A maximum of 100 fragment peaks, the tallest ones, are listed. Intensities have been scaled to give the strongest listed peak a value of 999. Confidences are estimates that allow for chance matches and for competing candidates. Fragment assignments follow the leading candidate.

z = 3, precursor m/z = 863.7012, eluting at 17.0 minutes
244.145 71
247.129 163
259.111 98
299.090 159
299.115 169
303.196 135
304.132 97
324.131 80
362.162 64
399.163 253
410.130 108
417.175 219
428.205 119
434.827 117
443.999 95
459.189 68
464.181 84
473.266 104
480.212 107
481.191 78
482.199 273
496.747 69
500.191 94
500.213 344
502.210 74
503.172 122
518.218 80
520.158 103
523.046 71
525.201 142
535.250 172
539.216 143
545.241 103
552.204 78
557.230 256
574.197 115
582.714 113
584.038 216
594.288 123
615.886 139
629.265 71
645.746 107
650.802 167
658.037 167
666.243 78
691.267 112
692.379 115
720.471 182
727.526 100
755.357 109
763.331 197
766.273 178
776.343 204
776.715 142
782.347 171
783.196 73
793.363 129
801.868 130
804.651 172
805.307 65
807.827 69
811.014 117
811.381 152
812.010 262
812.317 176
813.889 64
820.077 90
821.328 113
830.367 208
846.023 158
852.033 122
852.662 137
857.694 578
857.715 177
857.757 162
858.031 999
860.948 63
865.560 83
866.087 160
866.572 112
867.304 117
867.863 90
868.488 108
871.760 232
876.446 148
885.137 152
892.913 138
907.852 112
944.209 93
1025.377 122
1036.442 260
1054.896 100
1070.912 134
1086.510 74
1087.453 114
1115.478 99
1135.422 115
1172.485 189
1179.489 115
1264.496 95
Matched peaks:
| m/z | ion |
|---|---|
| 858.031 | prec-17^3 |
| 857.694 | prec-18^3 |
| 500.213 | b7-18 |
| 1036.442 | y22^2 |
| 557.230 | b8-18 |
| 399.163 | b6-18 |
| 417.175 | b6 |
| 1172.485 | y26^2 |
| 812.317 | b17-18^2 |
| 650.802 | y15^2 |
| 811.381 | y18^2 |
| 892.913 | y19^2 |
| 1070.912 | b24-18^2 |
| 1025.377 | b12 |
| 811.014 | y27^3 |
| 1135.422 | b26-17^2 |
| 821.328 | b17^2 |
| 480.212 | internal-TYNT |
| 1115.478 | y24^2 |
| 518.218 | b7 |
| 805.307 | b10 |
Sequence: TGSGGGTGDDYGTYNTHGGGGGMTGAVGK
Chance of being right: 0.90
Modifications: none | Molecular formula: C104H157N33O43S | Monoisotopic mass: 2588.0834 Da | Bonds covered: 10 of 28 | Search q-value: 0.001 | Protein: Dehydrin (DHN, A0A249JPZ9) | Location: 42-70 | Taxon: Cicer arietinum | Peptide ends: one end was not made by the enzyme

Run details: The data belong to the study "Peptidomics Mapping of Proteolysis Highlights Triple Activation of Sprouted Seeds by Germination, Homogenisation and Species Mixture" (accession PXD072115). MS used: timsTOF Pro.